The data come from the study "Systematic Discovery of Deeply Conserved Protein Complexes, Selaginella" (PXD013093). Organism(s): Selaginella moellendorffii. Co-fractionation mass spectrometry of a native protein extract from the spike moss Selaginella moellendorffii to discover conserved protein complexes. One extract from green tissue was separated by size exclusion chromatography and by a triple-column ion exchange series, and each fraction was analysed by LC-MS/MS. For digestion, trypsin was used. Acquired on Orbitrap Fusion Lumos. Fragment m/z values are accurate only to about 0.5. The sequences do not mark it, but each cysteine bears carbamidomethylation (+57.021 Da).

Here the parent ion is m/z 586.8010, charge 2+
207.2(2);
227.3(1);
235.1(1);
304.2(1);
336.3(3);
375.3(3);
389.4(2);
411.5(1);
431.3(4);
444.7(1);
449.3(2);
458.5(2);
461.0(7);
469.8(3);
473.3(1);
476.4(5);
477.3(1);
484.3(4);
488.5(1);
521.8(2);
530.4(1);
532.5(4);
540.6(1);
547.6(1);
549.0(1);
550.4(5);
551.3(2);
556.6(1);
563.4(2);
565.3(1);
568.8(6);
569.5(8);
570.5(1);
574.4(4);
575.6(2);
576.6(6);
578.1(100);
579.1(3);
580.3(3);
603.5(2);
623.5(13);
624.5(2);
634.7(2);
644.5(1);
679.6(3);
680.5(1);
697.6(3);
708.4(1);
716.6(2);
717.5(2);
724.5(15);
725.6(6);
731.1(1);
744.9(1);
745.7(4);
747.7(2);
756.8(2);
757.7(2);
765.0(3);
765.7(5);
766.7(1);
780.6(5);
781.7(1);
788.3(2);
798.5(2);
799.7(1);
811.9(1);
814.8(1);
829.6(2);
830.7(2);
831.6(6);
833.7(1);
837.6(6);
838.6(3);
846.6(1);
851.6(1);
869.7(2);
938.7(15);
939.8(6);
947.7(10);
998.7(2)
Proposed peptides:
  SFTLTFTAER (almost certain)
Modifications: none | Molecular formula: C53H81N13O17 | Calculated monoisotopic mass: 1171.5873 Da | Precursor neutral mass: 1171.587 Da | Order not shown by the fragments: S1-F2, A8-R10
Assignments: 375.3 y3 | 476.4 y4 | 623.5 y5 | 724.5 y6 | 837.6 y7 | 938.7 y8 | 336.3 b3 | 449.3 b4 | 550.4 b5 | 697.6 b6 | 798.5 b7 | 431.3 b4-H2O | 532.5 b5-H2O | 679.6 b6-H2O | 780.6 b7-H2O | 578.1 p-H2O++ | 477.3 y4 isotope | 624.5 y5 isotope | 680.5 b6-H2O isotope | 725.6 y6 isotope | 781.7 b7-H2O isotope | 799.7 b7 isotope | 838.6 y7 isotope | 939.8 y8 isotope